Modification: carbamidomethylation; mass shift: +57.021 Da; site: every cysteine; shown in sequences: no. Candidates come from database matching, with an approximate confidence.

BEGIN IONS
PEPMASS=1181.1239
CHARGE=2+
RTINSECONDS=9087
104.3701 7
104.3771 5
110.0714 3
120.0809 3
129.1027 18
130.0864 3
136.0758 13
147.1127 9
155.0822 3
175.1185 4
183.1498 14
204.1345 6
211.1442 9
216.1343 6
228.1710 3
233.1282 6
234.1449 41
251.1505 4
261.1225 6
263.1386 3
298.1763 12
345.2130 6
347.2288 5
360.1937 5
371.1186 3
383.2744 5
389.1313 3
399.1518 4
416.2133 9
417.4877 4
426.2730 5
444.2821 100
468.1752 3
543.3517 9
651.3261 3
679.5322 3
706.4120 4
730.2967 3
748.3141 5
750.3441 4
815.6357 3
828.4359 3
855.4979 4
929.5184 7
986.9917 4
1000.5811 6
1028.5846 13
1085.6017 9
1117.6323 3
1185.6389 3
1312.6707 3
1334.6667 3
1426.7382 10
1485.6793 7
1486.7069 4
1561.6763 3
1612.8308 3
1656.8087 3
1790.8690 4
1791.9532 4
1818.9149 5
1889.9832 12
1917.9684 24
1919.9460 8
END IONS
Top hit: IIRPTANYVGPEDQTYVPISK - 99%
Modified residues: none
Calculated mass: 2360.2376 Da
Error: -1.8 ppm
Explained intensity: 69%
Backbone bonds with an ion: 11 of 20
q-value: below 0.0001
From protein: Citrate synthase (prpC, A0ABR4RIM4)
Observed mass: 2360.233 Da
Stretches of unproven order: I1-R3, P4-Y8, P11-D13, Q14-T15
Assignments: y1-H2O 129.1027, y1-NH3 130.0864, imm(Y) 136.0758, y1 147.1127, int(GP) 155.0822, int(PI-CO) 183.1498, int(PI) 211.1442, y2-H2O 216.1343, y2 234.1449, int(YV) 263.1386, int(PIS) 298.1763, y3 347.2288, int(YVP) 360.1937, b3 383.2744, int(GPED) 399.1518, y4-H2O 426.2730, y4 444.2821, y5 543.3517, y6 706.4120, b15++ 828.4359, b8 929.5184, b9 1028.5846, b10 1085.6017, b13 1426.7382, b16 1818.9149, a17 1889.9832, b17 1917.9684

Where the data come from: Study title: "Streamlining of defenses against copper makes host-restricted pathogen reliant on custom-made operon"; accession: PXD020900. Source species: Bordetella bronchiseptica. Experimental condition: material: cells; medium: Stainer-Scholte medium. Digest: trypsin. Run on Q Exactive.